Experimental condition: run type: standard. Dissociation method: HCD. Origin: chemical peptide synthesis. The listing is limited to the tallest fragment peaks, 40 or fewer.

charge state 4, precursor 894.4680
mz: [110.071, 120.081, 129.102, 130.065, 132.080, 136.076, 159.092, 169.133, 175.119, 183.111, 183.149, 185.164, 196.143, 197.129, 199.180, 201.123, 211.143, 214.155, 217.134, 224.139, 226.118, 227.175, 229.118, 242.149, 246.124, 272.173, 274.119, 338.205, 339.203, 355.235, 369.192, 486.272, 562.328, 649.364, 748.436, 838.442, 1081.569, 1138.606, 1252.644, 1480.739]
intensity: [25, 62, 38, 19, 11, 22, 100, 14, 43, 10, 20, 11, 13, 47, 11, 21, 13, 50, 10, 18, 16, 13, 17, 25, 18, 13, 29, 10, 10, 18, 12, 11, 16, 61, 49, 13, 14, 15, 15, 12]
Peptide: QLLSWIDLEFNHPQIFIVENGWFVSGTTKR, 0.90
Mods: none
Theoretical neutral mass: 3573.8409 Da
Matched intensity: 74%
Bonds covered: 10 of 29
Measured neutral mass: 3573.843 Da
Annotated peaks: immonium H (110.071), immonium F (120.081), immonium W (159.092), y1 (175.119), internal-LS-H2O (183.111), internal-LL-CO (199.180), internal-LS (201.123), a2 (214.155), b2-H2O (224.139), internal-PQ (226.118), internal-LL (227.175), internal-ID (229.118), b2 (242.149), internal-SW-CO (246.124), internal-SW (274.119), b3-NH3 (338.205), internal-PQI (339.203), b3 (355.235), internal-PQIF (486.272), y5 (562.328), y6 (649.364), y7 (748.436), b7-H2O (838.442), y9 (1081.569), y10 (1138.606), y11 (1252.644), y13 (1480.739)